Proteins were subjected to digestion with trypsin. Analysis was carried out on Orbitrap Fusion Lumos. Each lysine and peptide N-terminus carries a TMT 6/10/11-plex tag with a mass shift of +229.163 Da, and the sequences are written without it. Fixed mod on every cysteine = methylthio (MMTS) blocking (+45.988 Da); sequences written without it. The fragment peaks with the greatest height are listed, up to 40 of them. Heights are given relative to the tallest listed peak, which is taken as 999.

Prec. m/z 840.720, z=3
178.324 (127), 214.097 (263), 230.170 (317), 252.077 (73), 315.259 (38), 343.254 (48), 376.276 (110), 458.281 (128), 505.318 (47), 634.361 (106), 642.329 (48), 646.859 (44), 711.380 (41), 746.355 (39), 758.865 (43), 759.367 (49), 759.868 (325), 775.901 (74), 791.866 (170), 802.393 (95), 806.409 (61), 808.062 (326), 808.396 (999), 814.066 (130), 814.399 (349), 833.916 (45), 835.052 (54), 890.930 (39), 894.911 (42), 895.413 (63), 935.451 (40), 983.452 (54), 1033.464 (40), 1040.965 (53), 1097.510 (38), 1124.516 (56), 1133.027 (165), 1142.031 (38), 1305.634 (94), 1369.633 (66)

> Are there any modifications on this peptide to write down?
Yes, list phosphorylation on S3.

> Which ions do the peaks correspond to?
376.276: y_1 +K | 505.318: y_2 +E | 634.361: y_3 +E | 806.409: y_5 +GD | 935.451: y_6 +E | 646.859: y_7²⁺ +K | 711.380: y_8²⁺ +E | 775.901: y_9²⁺ +E | 890.930: y_11²⁺ +DD | 343.254: b_1 +I | 458.281: b_2 +D | 642.329: b_4-H3PO4 | 894.911: b_12-H3PO4²⁺ | 315.259: a_1 | 808.062: p-H3PO4³⁺ | 835.052: p-NH3³⁺ | 230.170: whole tag | 895.413: b_12-H3PO4²⁺ iso1

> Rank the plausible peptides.
IDS[Phospho]DDDEEKEGDEEK
Match confidence: 99%

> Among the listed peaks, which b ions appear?
b1 and b2.

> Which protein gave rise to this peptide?
Protein IWS1 homolog (Iws1, Q8C1D8), residues 319 to 333.